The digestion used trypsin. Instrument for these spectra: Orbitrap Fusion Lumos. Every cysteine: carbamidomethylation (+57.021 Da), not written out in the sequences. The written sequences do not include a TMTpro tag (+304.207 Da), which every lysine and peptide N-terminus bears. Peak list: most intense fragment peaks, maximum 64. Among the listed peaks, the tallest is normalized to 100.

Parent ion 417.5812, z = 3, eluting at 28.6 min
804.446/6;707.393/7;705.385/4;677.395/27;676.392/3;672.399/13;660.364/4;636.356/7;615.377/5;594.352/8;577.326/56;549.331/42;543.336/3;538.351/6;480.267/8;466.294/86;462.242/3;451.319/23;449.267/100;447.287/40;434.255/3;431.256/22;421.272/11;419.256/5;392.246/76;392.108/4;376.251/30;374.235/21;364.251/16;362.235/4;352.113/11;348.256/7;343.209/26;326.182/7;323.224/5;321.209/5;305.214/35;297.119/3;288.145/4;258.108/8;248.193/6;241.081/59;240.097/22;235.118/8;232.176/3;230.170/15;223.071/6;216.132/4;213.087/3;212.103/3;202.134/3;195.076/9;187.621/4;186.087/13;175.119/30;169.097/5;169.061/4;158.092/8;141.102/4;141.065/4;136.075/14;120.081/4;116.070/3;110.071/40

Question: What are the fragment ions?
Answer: {"175.119": "y1", "343.209": "y3", "480.267": "y4", "636.356": "y6", "707.393": "y7", "804.446": "y8", "376.251": "b1", "447.287": "b2", "615.377": "b4", "672.399": "b5", "158.092": "y1-NH3", "326.182": "y3-NH3", "348.256": "a1", "462.242": "internal PAGVH", "110.071": "immonium H", "305.214": "whole tag"}

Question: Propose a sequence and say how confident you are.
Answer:
- AAPAGVHPAR	99%

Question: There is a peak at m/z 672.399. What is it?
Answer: m/z 672.399 is labelled b5, which refers to the first 5 residues (AAPAG), charge 1+.